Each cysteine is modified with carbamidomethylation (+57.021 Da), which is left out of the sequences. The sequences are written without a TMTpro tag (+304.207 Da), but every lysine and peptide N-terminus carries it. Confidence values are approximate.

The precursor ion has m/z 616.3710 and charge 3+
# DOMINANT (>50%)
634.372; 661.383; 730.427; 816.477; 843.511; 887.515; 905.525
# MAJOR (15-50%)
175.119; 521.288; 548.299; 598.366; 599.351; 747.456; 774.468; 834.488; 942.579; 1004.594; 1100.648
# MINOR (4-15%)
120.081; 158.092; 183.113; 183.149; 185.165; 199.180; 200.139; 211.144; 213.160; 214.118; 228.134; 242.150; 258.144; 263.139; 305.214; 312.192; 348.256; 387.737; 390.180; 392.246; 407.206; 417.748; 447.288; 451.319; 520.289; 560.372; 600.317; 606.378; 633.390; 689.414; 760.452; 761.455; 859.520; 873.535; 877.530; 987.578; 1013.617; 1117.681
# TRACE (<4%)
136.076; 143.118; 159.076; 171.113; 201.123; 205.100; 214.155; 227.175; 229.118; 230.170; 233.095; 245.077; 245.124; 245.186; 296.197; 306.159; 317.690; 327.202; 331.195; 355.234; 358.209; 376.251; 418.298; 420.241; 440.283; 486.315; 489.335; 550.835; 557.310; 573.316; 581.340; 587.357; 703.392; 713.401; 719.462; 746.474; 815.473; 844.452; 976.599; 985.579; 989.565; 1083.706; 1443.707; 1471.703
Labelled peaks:
y1+ +R 175.119
y2+ +M 306.159
y3+ +T 407.206
y4+ +L 520.289
y6+ +IP 730.427
y7+ +L 843.511
y8+ +V 942.579
y9+ +A 1013.617
y10+ +S 1100.648
b1+ +S 392.246
b2+ +E 521.288
b3+ +I 634.372
b4+ +L 747.456
b5+ +S 834.488
b6+ +A 905.525
b7+ +V 1004.594
b8+ +L 1117.681
y1-NH3+ 158.092
y3-NH3+ 390.180
y5-NH3+ 600.317
y6-NH3+ 713.401
y11-H2O++ 598.366
b5-H2O+ 816.477
b6-H2O+ 887.515
a3+ 606.378
a4+ 719.462
a6+ 877.530
a7+ 976.599
int. AV-CO 143.118
int. SA 159.076
int. AV 171.113
int. LS-H2O 183.113
int. IP-CO 183.149
int. VL-CO 185.165
int. IL-CO 199.180
int. LS 201.123
int. TM-CO 205.100
int. IP 211.144
int. VL 213.160
int. IL 227.175
int. TM 233.095
int. SAV 258.144
int. PLT 312.192
cleaved tag 305.214
Best match: SEILSAVLIPLTMR (99%)
Error: -0.6 ppm
Matched intensity: 68%
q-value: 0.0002
Protein match: Alpha-ketoglutarate-dependent dioxygenase FTO (Fto, Q2A121)
Location: 429-442
Species: Rattus norvegicus
Measured neutral mass: 1846.091 Da

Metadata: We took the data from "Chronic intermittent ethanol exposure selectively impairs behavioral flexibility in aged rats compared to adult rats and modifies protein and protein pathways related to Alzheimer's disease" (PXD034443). The sample is from Rattus norvegicus. Proteolysis: trypsin. The instrument used was Q Exactive HF.